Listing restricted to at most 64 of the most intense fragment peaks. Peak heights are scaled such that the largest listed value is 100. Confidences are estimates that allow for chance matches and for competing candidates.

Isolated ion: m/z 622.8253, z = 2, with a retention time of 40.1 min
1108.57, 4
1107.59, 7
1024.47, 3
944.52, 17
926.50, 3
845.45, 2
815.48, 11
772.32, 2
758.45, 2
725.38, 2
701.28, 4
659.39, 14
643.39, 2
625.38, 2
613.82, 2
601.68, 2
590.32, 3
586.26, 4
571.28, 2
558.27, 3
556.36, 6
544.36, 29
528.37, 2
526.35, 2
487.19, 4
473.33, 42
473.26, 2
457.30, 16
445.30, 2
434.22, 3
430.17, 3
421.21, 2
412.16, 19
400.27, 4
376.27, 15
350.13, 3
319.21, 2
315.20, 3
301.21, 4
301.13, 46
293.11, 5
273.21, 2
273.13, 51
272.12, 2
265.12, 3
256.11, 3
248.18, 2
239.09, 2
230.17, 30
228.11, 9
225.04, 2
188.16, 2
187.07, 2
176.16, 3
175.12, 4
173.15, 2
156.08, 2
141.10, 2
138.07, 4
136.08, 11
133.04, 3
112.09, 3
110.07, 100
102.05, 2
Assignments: 102.05 Imm-E; 110.07 Imm-H; 136.08 Imm-Y; 187.07 EG internal; 230.17 tag ion; 265.12 YE-CO internal; 272.12 GVD internal; 273.13 a2; 293.11 YE internal; 301.13 b2; 350.13 YEG internal; 376.27 y1; 412.16 b3-H2O; 430.17 b3; 473.33 y2; 487.19 b4; 526.35 y3-H2O; 544.36 y3; 558.27 a5; 586.26 b5; 613.82 precursor-H2O²⁺; 659.39 y4; 701.28 b6; 758.45 y5; 772.32 b7; 815.48 y6; 926.50 y7-H2O; 944.52 y7; 1107.59 y8
Top candidate: HYEGVDAPK(tmt) - 99%
Calculated monoisotopic mass: 1243.6400 Da
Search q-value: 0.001
Protein match: Haptoglobin (HP, Q2TBU0)
Location: 307-315

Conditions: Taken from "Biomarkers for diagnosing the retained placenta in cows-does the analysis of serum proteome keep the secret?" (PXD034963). The sample was taken from Bos taurus. The study asked whether the serum proteome of dairy cows reveals biomarkers of retained placenta. Serum collected 12-24 h after calving from 9 cows with retained placenta and 6 with physiologic puerperium was compared by TMT-labelled LC-MS/MS, with each run holding five samples plus a pooled internal standard. Sample details: material: serum; time: 12-24 h after calving; mixed groups: retained placenta and physiologic puerperium samples plus pooled internal standard. The protease here was trypsin. The mass spectrometer was Q Exactive.